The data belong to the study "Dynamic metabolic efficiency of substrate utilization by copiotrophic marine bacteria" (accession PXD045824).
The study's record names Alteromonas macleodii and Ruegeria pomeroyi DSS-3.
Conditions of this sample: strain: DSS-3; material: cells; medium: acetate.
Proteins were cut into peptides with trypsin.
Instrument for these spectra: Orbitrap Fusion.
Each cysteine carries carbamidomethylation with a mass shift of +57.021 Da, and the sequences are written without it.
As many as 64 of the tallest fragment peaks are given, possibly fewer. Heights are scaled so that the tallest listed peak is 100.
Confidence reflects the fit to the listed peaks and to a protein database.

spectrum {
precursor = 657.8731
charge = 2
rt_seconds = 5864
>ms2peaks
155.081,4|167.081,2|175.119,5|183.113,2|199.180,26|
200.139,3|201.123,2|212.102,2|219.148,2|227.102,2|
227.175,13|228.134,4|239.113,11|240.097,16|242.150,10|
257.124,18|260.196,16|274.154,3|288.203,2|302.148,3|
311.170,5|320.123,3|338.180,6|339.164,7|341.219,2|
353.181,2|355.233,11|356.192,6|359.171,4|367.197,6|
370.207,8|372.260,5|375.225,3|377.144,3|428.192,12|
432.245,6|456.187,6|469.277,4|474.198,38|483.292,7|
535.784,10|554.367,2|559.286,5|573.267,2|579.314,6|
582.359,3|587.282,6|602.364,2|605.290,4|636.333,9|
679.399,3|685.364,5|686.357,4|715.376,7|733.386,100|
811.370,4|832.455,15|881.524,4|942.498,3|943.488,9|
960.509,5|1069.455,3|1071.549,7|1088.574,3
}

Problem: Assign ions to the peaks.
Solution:
| m/z | ion |
|---|---|
| 260.196 | y2+ |
| 375.225 | y3+ |
| 432.245 | y4+ |
| 579.314 | y5+ |
| 636.333 | y6+ |
| 733.386 | y7+ |
| 367.197 | y7++ |
| 832.455 | y8+ |
| 960.509 | y9+ |
| 1088.574 | y10+ |
| 227.175 | b2+ |
| 355.233 | b3+ |
| 483.292 | b4+ |
| 582.359 | b5+ |
| 715.376 | y7-H2O+ |
| 942.498 | y9-H2O+ |
| 943.488 | y9-NH3+ |
| 1071.549 | y10-NH3+ |
| 535.784 | y10-H2O++ |
| 199.180 | a2+ |
| 554.367 | a5+ |
| 155.081 | internal-PG |
| 200.139 | internal-QV-CO |
| 228.134 | internal-QV |
| 242.150 | internal-LQ |
| 257.124 | internal-QQ |
| 302.148 | internal-PGF |
| 320.123 | internal-FGD |
| 356.192 | internal-QQV |
| 359.171 | internal-PGFG |
| 370.207 | internal-LQQ |
| 377.144 | internal-GFGD |
| 469.277 | internal-LQQV |
| 474.198 | internal-PGFGD |
| 587.282 | internal-PGFGDI |

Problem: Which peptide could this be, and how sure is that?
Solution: LLQQVPGFGDIK
Estimated probability: 0.99

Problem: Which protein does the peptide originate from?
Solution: Lipoprotein, putative (SPO0304, Q5LX94, Ruegeria pomeroyi), residues 148 to 159.

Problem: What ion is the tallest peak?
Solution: The ion y7+ accounts for m/z 733.386: the last 7 residues (PGFGDIK), charge 1+.

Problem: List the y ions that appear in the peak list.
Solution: y2, y3, y4, y5, y6, y7, y8, y9 and y10.